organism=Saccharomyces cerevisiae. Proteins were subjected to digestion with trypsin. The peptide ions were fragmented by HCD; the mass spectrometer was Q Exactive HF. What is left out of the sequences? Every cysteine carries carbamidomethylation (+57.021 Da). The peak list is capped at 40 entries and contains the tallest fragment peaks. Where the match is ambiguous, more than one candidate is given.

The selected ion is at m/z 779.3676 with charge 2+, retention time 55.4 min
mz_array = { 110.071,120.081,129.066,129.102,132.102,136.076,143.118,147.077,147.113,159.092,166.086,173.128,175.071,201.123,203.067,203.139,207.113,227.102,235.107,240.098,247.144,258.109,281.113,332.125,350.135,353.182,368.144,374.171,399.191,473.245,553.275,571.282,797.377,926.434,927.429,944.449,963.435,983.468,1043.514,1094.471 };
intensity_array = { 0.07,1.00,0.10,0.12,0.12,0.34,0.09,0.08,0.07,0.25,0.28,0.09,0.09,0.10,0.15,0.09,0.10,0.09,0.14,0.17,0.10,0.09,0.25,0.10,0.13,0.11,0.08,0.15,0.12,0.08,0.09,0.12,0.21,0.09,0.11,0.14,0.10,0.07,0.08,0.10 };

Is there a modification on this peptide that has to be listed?
Negative.

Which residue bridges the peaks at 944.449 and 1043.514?
It works out to 99.065, which fits valine (V) (residue mass 99.068).

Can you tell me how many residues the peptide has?
Residue count: 13.

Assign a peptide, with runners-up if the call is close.
QQLSNPEFVFSDF
Reliability: 99%

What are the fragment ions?
120.081 = imm(F), 166.086 = y1, 173.128 = int. LS-CO, 175.071 = int. SD-CO, 201.123 = int. LS, 203.067 = int. SD, 207.113 = int. FS-CO, 227.102 = int. PE, 235.107 = int. FS, 240.098 = b2-NH3, 247.144 = int. FV, 281.113 = y2, 350.135 = y3-H2O, 353.182 = b3-NH3, 368.144 = y3, 374.171 = int. PEF, 553.275 = b5-H2O, 571.282 = b5, 797.377 = b7, 926.434 = b8-H2O, 944.449 = b8, 1043.514 = b9

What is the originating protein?
Ubiquitin-activating enzyme E1 1 (UBA1, P22515), residues 271 to 283.

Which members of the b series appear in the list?
b5, b7, b8 and b9.